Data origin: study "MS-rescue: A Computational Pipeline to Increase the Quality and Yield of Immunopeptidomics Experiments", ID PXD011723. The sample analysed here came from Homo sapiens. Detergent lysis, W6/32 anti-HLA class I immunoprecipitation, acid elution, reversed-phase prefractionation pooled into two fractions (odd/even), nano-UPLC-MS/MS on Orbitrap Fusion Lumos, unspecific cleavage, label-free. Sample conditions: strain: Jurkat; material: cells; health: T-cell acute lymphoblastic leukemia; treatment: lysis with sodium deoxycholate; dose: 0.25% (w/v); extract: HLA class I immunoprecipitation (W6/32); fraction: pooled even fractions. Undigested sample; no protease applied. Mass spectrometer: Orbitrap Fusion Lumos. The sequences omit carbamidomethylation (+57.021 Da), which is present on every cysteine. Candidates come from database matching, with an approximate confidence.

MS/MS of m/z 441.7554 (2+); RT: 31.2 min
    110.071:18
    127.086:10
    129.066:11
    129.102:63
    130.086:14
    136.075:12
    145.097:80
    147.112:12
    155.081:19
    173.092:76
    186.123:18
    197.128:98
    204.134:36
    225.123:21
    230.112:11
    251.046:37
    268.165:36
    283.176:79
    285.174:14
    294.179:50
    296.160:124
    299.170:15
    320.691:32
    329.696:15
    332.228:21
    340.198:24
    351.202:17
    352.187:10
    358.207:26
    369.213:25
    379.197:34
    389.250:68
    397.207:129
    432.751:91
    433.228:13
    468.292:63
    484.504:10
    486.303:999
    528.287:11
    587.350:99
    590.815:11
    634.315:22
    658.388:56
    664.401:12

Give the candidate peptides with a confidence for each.
(-17.03)-QIATPGKGK, near certain

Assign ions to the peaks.
mz,ion
147.112,y1
204.134,y2
332.228,y3
389.250,y4
486.303,y5
587.350,y6
294.179,y6 2+
658.388,y7
329.696,y7 2+
225.123,b2
296.160,b3
397.207,b4
129.102,y1-H2O
130.086,y1-NH3
186.123,y2-H2O
285.174,y6-H2O 2+
320.691,y7-H2O 2+
379.197,b4-H2O
197.128,a2
268.165,a3
369.213,a4
432.751,prec-H2O 2+
127.086,internal PG-CO
145.097,internal AT-CO
155.081,internal PG
173.092,internal AT
283.176,internal PGK
340.198,internal PGKG

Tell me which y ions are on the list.
y1, y2, y3, y4, y5, y6 and y7.

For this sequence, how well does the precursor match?
That is an error of -0.9 ppm, since the calculated m/z is 441.7558.